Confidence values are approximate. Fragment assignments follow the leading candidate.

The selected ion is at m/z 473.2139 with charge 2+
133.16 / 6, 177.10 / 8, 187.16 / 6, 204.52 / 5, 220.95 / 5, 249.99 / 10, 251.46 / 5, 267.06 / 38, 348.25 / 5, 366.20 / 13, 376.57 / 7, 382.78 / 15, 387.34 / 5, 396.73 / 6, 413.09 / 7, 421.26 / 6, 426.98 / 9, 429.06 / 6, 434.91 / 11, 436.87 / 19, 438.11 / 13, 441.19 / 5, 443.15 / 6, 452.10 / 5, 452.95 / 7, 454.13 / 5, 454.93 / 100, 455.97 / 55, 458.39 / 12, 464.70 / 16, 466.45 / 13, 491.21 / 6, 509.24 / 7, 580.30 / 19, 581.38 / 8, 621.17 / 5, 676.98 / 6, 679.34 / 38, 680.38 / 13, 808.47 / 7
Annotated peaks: 509.24 -> y4, 580.30 -> y5, 679.34 -> y6, 808.47 -> y7, 267.06 -> b2, 366.20 -> b3, 491.21 -> y4-H2O, 348.25 -> b3-H2O, 581.38 -> y5 isotope, 680.38 -> y6 isotope
Proposed sequence: HEVASC[Carbamidomethyl]SR
Assignment confidence: firm
Chemical formula: C36H60N14O14S
Calculated mass: 944.4134 Da
Precursor mass error: -0.2 ppm
Explained intensity: 29%
Bond coverage: 4 of 7
Species: Chlamydomonas reinhardtii
Precursor neutral mass: 944.413 Da

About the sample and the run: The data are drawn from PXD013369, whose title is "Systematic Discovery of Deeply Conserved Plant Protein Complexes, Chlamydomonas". Sample from Chlamydomonas reinhardtii. Sample details: run type: fraction series; strain: UTEX 2337 (cell wall-less); material: whole cells; extract: nuclear extract (CelLytic PN kit); method: size exclusion fractionation (BioSep-SEC-s4000), Orbitrap Fusion; fraction: 27. The digesting enzyme was trypsin. Low-resolution MS/MS; allow 0.5 m/z on fragment masses.